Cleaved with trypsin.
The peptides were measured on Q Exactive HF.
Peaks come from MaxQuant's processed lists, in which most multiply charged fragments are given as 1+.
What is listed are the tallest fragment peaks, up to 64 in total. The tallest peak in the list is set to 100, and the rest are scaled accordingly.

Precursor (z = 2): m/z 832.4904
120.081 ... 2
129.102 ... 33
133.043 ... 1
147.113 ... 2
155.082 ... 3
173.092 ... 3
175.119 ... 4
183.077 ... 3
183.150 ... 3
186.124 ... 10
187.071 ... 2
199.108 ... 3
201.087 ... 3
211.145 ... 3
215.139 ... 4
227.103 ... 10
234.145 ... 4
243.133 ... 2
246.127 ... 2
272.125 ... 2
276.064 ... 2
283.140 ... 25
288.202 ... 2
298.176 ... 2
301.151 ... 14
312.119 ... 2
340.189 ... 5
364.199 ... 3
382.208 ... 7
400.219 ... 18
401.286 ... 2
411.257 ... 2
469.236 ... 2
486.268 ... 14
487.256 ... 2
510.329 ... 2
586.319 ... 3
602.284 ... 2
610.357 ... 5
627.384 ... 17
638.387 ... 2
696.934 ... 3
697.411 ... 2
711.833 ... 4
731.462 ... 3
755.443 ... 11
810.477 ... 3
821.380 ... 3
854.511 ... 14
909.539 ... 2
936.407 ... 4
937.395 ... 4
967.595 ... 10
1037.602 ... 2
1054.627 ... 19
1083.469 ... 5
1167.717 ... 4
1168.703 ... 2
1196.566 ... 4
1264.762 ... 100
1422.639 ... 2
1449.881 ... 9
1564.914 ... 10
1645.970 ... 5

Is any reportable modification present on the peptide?
Yep: deamidation on N2.

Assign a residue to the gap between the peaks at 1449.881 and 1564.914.
Taking the difference yields 115.033, in agreement with asparagine (N) with deamidation, residue mass 115.027.

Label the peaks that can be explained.
175.119 y1
288.202 y2
401.286 y3
627.384 y5
755.443 y6
854.511 y7
967.595 y8
1054.627 y9
1167.717 y10
1264.762 y11
696.934 y12++
1449.881 y13
1564.914 y14
272.125 b3
400.219 b4
610.357 b6
810.477 b8
909.539 b9
1037.602 b10
382.208 b4-H2O
340.189 b7-H2O++
183.150 int. PL-CO
186.124 int. GK
199.108 int. PE-CO
211.145 int. PL
215.139 int. EI-CO
227.103 int. PE
243.133 int. EI
298.176 int. PLS
301.151 int. N(deam)GK
510.329 int. PLSLV
638.387 int. PLSLVQ

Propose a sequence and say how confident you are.
VN(deam)GKPLSLVQPEILR
Certainty: 99%

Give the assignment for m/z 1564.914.
The peak at m/z 1564.914 comes from y14, that is, the last 14 residues (NGKPLSLVQPEILR), charge 1+.